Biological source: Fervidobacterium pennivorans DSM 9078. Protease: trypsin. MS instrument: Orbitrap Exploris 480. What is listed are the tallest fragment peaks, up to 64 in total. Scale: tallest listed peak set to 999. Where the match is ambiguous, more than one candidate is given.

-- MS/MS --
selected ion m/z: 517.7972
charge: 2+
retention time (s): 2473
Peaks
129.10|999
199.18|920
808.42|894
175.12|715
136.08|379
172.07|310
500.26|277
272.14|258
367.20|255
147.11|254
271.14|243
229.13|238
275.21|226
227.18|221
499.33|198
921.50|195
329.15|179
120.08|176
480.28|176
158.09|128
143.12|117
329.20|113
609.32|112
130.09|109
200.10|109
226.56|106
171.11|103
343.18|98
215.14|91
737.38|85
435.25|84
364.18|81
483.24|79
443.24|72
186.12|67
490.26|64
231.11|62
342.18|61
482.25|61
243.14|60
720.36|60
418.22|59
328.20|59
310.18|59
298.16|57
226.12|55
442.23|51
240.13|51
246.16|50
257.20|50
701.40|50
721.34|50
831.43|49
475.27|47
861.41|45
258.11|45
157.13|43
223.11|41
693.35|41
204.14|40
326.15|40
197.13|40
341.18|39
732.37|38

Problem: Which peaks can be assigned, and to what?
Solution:
ion	m/z
y_1	147.11
y_2	310.18
y_3	367.20
y_4	480.28
y_5	609.32
y_6	737.38
y_7	808.42
y_8	921.50
b_2	227.18
y_1-H2O	129.10
y_1-NH3	130.09
y_6-NH3	720.36
a_2	199.18
int AQE	329.15
int IAQE	442.23
imm. Y	136.08

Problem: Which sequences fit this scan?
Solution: IIAQEIGYK (very strong, 99%)

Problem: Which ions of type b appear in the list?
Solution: b2.

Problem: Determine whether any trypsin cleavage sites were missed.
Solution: The peptide contains none.

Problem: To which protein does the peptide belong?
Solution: Fructose-2,6-bisphosphatase (Ferpe_0167, H9U9X5), residues 65 to 73.